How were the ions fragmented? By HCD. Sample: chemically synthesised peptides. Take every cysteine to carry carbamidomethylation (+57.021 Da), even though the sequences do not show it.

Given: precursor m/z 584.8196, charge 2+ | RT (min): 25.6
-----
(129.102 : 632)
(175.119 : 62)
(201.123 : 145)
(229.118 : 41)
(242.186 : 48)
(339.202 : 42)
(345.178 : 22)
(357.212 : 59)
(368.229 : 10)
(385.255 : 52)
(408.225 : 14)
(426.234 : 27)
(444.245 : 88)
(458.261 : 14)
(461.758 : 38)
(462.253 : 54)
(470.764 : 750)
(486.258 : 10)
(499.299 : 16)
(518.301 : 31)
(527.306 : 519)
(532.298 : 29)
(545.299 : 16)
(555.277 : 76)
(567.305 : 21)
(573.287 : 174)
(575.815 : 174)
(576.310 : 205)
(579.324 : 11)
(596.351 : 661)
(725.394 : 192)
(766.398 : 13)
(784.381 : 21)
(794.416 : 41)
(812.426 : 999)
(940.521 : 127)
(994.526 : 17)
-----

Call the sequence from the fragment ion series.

Precursor at m/z 584.8196 and 2+, hence neutral mass 1167.625 Da.

y ions in order from the C-terminus, measured from water plus a proton (19.018):
y1 175.119: +156.101 = R
y3 385.255: +210.136 = a gap that may be L/I + P (this step gives no order)
y4 499.299: +114.044 = N
y5 596.351: +97.052 = P
y6 725.394: +129.043 = E
y7 812.426: +87.032 = S
y8 940.521: +128.095 = K
Mass difference, last y ion to MH+: 228.11 = a gap that may be D + L/I, or E + V, or M + P (this step gives no order)

Take a proton (1.007) as the start and read the b series from the N-terminus:
b2 229.118: +228.111 = a gap that may be D + L/I, or E + V, or M + P (this step gives no order)
b3 357.212: +128.094 = K
b4 444.245: +87.033 = S
b5 573.287: +129.042 = E
b7 784.381: +211.094 = a gap that may be N + P (this step gives no order)
b9 994.526: +210.145 = a gap that may be L/I + P (this step gives no order)
Gap between the last b ion and the whole peptide (MH+, less water): 156.10 = R

Combined: [gap 228.111]KSEPN[gap 210.145]R. These steps give only the mass of each gap.

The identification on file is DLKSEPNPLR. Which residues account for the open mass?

228.111: DL, 228.111 by calculation
210.145: PL, 210.137 by calculation
Calculated mass 1167.625 Da; observed 1167.625 Da.

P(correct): 99%
Interpreted peaks: 175.119 (y1), 385.255 (y3), 499.299 (y4), 596.351 (y5), 725.394 (y6), 812.426 (y7), 940.521 (y8), 470.764 (y8++), 527.306 (y9++), 229.118 (b2), 357.212 (b3), 444.245 (b4), 573.287 (b5), 784.381 (b7), 994.526 (b9), 368.229 (y3-NH3), 579.324 (y5-NH3), 794.416 (y7-H2O), 461.758 (y8-H2O++), 462.253 (y8-NH3++), 518.301 (y9-H2O++), 339.202 (b3-H2O), 426.234 (b4-H2O), 555.277 (b5-H2O), 201.123 (a2), 575.815 (precursor-H2O++), 576.310 (precursor-NH3++), 242.186 (internal-LK), 345.178 (internal-KSE), 458.261 (internal-LKSE)